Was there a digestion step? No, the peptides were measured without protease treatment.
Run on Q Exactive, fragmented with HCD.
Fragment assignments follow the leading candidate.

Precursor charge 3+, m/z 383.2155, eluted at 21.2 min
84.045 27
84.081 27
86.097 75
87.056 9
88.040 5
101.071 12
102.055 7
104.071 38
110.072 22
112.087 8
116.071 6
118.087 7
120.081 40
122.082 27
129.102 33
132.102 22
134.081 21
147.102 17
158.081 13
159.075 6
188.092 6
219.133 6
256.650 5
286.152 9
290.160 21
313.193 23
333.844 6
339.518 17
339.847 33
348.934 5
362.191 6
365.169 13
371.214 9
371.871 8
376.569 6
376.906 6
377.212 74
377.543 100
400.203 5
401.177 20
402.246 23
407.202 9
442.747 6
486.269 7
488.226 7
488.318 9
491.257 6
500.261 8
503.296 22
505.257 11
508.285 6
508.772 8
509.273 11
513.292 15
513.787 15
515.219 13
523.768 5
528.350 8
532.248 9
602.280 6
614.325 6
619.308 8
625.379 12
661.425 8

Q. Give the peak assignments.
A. y1 +L at 132.102; y2 +S at 219.133; y4 +RI at 488.318; y5 +H at 625.379; y5++ at 313.193; b8++ at 508.772; b6-NH3++ at 400.203; b8-NH3++ at 500.261; a1 at 101.071; parent-H2O+++ at 377.212; parent-NH3+++ at 377.543; imm. E-H2O at 84.045; imm. K-NH3 at 84.081; imm. L/I at 86.097; imm. E at 102.055; imm. H at 110.072; imm. R-NH3 at 112.087

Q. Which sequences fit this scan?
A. QEKHHRISL 0.90
Another precursor seems to contribute: REDNQTNRL (3+, m/z 382.53): b2 at 286.152; b3 at 401.177; y3 at 402.246; y4 at 503.296; b4 at 515.219